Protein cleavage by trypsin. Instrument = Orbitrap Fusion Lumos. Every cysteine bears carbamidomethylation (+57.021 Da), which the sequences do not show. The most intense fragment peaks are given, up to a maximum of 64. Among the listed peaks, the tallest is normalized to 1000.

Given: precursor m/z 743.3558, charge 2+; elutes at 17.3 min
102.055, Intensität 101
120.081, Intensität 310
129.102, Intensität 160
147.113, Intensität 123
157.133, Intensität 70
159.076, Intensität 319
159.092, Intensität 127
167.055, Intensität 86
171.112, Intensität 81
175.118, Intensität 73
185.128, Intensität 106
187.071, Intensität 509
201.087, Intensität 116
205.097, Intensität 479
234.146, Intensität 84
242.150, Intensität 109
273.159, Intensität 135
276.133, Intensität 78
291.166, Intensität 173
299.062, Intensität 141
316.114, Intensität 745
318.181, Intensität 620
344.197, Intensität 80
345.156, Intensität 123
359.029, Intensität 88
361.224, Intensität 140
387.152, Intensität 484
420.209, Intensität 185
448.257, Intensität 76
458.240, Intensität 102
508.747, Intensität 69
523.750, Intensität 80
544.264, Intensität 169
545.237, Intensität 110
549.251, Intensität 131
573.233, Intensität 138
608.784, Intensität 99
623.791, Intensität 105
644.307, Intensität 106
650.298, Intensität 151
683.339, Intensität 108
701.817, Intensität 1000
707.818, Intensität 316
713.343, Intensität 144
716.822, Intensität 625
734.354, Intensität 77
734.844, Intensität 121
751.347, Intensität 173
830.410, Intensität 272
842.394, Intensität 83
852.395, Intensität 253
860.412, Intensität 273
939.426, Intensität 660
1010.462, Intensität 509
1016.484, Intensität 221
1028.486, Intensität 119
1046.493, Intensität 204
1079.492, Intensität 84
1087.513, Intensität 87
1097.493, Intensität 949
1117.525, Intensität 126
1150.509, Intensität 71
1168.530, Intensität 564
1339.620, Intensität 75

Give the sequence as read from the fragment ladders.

With a charge of 2+, the precursor at m/z 743.3558 amounts to 1484.697 Da as a neutral molecule.

With water plus a proton (19.018) as the starting point, the y ladder from the C-terminus reads:
y1 147.113: +128.095 = K
y3 291.166: +144.053 = a gap consistent with G + S
y4 420.209: +129.043 = E
y5 549.251: +129.042 = E
y6 650.298: +101.047 = T
y7 751.347: +101.049 = T
y8 852.395: +101.048 = T
y9 939.426: +87.031 = S
y10 1010.462: +71.036 = A
y11 1097.493: +87.031 = S
y12 1168.530: +71.037 = A
Whole peptide (MH+) minus the last y ion: 317.17 = a gap that this step does not resolve

b series, read from the N-terminus, starting from a proton (1.007):
b2 205.097: +204.090 = a gap consistent with F + G
b3 318.181: +113.084 = L/I

These steps get as far as [204.090 Da]LASASTTTEE[144.053 Da]K, leaving the gaps open. L = Leu or Ile.

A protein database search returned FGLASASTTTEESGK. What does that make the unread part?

204.090 Da is FG, whose residues add up to 204.090.
144.053 Da is SG, whose residues add up to 144.053.
Peptide mass: 1484.699 Da (calculated).

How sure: 99%
Fragment matches: 102.055 imm E; 120.081 imm F; 129.102 y1-H2O+; 147.113 y1+; 157.133 internal LA-CO; 159.076 internal AS; 171.112 internal GL; 185.128 internal LA; 205.097 b2+; 242.150 internal GLA; 273.159 y3-H2O+; 291.166 y3+; 318.181 b3+; 420.209 y4+; 458.240 b5-H2O+; 549.251 y5+; 650.298 y6+; 734.354 precursor-H2O++; 734.844 precursor-NH3++; 751.347 y7+; 852.395 y8+; 939.426 y9+; 1010.462 y10+; 1079.492 y11-H2O+; 1097.493 y11+; 1168.530 y12+